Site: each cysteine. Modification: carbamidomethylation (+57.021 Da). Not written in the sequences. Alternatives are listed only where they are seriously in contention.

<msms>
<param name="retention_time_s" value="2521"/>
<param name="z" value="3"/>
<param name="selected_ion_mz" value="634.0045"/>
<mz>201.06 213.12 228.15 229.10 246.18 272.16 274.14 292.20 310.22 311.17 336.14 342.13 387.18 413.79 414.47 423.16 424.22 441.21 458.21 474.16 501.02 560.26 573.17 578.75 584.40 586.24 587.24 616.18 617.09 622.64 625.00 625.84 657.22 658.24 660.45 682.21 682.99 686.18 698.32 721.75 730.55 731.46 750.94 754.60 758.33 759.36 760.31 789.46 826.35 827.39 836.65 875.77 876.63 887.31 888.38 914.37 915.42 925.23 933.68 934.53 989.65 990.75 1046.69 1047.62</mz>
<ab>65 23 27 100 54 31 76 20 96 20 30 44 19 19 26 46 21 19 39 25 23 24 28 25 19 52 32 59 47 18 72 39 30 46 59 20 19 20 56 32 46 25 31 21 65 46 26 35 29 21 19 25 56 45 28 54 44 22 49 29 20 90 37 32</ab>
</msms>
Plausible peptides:
1) IDIVKETDVETAYIYK: very high
Chemical formula: C87H138N18O29
Error: +2.1 ppm
Matched intensity: 36%
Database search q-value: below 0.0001
Source protein: Uncharacterized protein YxnB (yxnB, O34704)
Protein positions: 143-158
Protein's organism: Bacillus subtilis
Neutral mass: 1898.992 Da
Residues whose order the peaks leave open: I1-D2, K5-E6, T7-D8, Y15-K16
Peak identities: b2 at 229.10, y2 at 310.22, a2 at 201.06, y6 at 758.33, b6 at 698.32, b8 at 914.37, y4 at 586.24, y12^2 at 730.55, b12^2 at 658.24, y3 at 423.16, y7 at 887.31, b3 at 342.13, b8^2 at 458.21, y5 at 657.22, y7 isotope at 888.38, y14^2 at 836.65, b4 at 441.21, b11^2 at 622.64

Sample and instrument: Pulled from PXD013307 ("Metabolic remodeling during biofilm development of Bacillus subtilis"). Species of origin: Bacillus subtilis subsp. subtilis NCIB 3610 = ATCC 6051 = DSM 10. Recorded for this sample: strain: NCIB 3610; material: pellicle biofilm cells; time: 32 h. Enzyme: trypsin. MS2 fragmentation method: HCD. Expect fragment mass errors of up to 0.5 m/z.